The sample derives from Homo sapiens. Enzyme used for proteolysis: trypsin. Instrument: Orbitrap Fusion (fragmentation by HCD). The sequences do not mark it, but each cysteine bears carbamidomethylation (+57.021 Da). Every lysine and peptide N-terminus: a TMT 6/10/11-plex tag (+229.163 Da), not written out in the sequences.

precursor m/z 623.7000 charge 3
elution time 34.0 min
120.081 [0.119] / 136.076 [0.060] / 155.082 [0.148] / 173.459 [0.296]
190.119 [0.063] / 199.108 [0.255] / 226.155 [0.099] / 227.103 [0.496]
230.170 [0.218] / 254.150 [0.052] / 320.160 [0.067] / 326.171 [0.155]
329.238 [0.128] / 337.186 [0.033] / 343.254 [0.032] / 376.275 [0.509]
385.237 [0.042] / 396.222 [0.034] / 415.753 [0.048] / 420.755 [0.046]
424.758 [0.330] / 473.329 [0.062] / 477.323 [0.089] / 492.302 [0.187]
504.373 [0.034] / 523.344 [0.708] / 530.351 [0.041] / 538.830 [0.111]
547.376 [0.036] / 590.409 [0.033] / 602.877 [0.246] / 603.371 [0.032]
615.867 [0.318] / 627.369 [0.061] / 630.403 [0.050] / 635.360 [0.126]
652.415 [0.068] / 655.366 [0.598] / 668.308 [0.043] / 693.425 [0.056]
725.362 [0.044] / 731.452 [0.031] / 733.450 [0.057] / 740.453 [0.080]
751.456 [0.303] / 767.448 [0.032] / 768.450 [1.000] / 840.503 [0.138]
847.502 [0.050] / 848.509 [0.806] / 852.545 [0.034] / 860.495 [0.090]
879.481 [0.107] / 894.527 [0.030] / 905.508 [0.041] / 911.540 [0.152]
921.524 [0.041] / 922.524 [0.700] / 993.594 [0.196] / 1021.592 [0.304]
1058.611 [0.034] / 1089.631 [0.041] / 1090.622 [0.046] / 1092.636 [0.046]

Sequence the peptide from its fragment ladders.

Precursor: m/z 623.7000; charge: 3+; neutral mass: 1868.078 Da.

y-ion series, C-terminus onward, starting at 19.018 (water plus a proton):
y1 376.275: +357.257 = K(+229.16)
y2 523.344: +147.069 = F
y4 751.456: +228.112 = a mass that would fit D + L/I, or E + V, or M + P
y5 848.509: +97.053 = P
From the final y ion to the full peptide (MH+): 1020.58 = a gap of unknown composition

For the b series, read from the N-terminus and start from a proton (1.007):
b1 329.238: +328.231 = V with the terminal +229.16
b2 492.302: +163.064 = Y
b3 655.366: +163.064 = Y
b4 768.450: +113.084 = L/I
b6 922.524: +154.074 = a mass that would fit G + P
b7 1021.592: +99.068 = V

What the steps support is VYYL{154.074}VP{228.112}FK; they leave the rest open. Any L could be I.

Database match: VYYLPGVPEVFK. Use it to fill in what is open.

154.074 = PG (calculated 154.074)
228.112 = EV (calculated 228.111)
Whole peptide: calculated 1868.085 Da, measured 1868.078.

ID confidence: very strong, 99%
What each peak is:
376.275	y1 +K
523.344	y2 +F
751.456	y4 +EV
848.509	y5 +P
424.758	y5++
329.238	b1 +V
492.302	b2 +Y
655.366	b3 +Y
768.450	b4 +L
922.524	b6 +PG
1021.592	b7 +V
733.450	y4-H2O
415.753	y5-H2O++
627.369	a3
740.453	a4
894.527	a6
993.594	a7
155.082	PG internal
199.108	PE-CO internal
227.103	PE internal
254.150	PGV internal
326.171	VPE internal
120.081	imm(F)
136.076	imm(Y)
230.170	tag ion